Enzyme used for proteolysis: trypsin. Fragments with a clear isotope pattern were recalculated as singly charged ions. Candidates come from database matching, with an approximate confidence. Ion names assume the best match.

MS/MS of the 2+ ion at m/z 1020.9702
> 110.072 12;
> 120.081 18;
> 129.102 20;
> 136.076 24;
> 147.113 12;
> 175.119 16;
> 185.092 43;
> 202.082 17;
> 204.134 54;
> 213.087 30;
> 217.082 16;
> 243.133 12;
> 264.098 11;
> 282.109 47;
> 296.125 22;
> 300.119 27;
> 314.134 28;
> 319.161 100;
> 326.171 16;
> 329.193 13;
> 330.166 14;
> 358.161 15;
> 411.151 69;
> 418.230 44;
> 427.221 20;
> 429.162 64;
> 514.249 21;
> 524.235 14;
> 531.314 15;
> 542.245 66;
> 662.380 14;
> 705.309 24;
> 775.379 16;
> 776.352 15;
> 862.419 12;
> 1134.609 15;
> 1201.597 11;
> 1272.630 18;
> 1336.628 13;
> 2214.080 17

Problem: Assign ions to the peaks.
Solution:
- 147.113: y1+ +K
- 204.134: y2+ +G
- 319.161: y3+ +N[+0.9840]
- 418.230: y4+ +V
- 531.314: y5+ +I
- 775.379: y7+ +DE
- 1336.628: y12+
- 213.087: b2+ +DP
- 300.119: b3+ +S
- 429.162: b4+ +E
- 542.245: b5+ +L
- 705.309: b6+ +Y
- 776.352: b7+ +A
- 129.102: y1-H2O+
- 1201.597: y11-CH4SO+
- 1272.630: y12-CH4SO+
- 282.109: b3-H2O+
- 411.151: b4-H2O+
- 524.235: b5-H2O+
- 185.092: a2+
- 514.249: a5+
- 217.082: int(SE)
- 243.133: int(EL)
- 296.125: int(PSE-H2O)
- 314.134: int(PSE)
- 330.166: int(SEL)
- 358.161: int(IDE)
- 427.221: int(PSEL)
- 136.076: imm Y

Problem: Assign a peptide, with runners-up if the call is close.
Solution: DPSELYAEM[+15.9949]TIDEIVN[+0.9840]GK
Reliability: 99%

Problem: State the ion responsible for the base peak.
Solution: mz=319.161; ion=y3+; description=the last 3 residues (NGK), charge 1+